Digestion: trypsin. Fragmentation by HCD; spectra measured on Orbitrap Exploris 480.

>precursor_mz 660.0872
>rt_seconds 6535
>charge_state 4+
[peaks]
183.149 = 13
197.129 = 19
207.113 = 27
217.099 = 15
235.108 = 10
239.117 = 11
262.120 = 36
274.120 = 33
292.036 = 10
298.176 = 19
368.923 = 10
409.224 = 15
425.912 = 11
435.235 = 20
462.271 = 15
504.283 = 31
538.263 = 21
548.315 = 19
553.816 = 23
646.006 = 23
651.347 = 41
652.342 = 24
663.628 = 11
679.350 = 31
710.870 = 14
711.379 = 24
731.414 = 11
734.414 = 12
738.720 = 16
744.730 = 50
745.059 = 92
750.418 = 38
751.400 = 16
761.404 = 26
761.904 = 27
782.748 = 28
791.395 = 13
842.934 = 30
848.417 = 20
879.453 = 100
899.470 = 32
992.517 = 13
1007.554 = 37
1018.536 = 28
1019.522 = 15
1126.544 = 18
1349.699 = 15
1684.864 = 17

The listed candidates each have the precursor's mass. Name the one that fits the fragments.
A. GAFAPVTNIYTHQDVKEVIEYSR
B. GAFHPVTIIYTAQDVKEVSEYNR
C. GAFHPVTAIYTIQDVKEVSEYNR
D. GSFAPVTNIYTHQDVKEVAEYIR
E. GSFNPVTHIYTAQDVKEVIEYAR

Answer: E

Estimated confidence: very high, 99%
Matched peaks:
- 197.129: internal-PV
- 207.113: internal-SF-CO
- 217.099: internal-SF-H2O
- 235.108: internal-SF
- 239.117: internal-TH
- 262.120: internal-FN
- 274.120: b3-H2O
- 298.176: internal-PVT
- 409.224: y3
- 435.235: internal-PVTH
- 504.283: y8²⁺
- 538.263: y4
- 553.816: y9²⁺
- 651.347: y5
- 679.350: y17³⁺
- 710.870: y12²⁺
- 744.730: y19³⁺
- 745.059: y19³⁺+i
- 750.418: y6
- 761.404: y13²⁺
- 761.904: y13²⁺+i
- 782.748: y20³⁺
- 842.934: y14²⁺
- 879.453: y7
- 899.470: y15²⁺
- 1007.554: y8
- 1018.536: y17²⁺
- 1349.699: y11
- 1684.864: y14